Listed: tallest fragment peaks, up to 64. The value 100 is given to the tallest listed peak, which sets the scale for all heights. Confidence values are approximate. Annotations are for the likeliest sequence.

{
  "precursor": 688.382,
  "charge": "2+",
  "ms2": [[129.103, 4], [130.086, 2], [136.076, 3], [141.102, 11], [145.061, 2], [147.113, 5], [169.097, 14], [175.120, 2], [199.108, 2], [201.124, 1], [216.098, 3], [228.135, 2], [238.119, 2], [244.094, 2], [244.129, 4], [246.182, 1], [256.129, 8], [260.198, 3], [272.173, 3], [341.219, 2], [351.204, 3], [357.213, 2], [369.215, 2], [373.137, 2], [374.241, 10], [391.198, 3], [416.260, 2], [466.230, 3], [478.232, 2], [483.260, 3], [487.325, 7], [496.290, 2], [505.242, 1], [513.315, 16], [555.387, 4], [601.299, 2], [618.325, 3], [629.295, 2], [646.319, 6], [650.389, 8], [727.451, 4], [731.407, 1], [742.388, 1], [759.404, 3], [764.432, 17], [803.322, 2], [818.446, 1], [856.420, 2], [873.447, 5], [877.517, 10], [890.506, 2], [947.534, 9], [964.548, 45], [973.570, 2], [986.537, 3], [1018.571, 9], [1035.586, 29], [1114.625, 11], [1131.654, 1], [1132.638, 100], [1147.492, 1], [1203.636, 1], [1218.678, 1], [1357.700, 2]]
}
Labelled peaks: 147.113 y1; 260.198 y2; 374.241 y3; 487.325 y4; 650.389 y5; 764.432 y6; 877.517 y7; 964.548 y8; 1035.586 y9; 1132.638 y10; 145.061 b2; 244.129 b3; 129.103 y1-H2O; 130.086 y1-NH3; 357.213 y3-NH3; 1114.625 y10-H2O; 141.102 PA-CO internal; 169.097 PA internal; 201.124 SL internal; 228.135 LN internal; 238.119 PAS-H2O internal; 256.129 PAS internal; 341.219 INL internal; 369.215 PASL internal; 391.198 LNY internal; 478.232 SLNY internal; 483.260 PASLN internal; 505.242 NYIN internal; 646.319 PASLNY internal; 136.076 imm. Y
Match: SGVPASLNYINLK
Match probability: 99%
PTMs: none
Formula: C62H102N16O19
Theoretical neutral mass: 1374.7507 Da
Explained intensity: 75%
Backbone bonds with an ion: 11 of 12
Stretches of unproven order: S1-G2

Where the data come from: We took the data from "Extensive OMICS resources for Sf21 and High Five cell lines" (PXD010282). Species in the dataset: Spodoptera frugiperda and Trichoplusia ni. Experimental condition: strain: High Five; material: cells; extract: tryptic peptides, high pH reversed-phase prefractionated; method: MaxQuant Andromeda peak list, HCD FTMS. The digesting enzyme was trypsin. Multiply charged fragments may be listed at their singly charged m/z, since the data were charge-deconvoluted.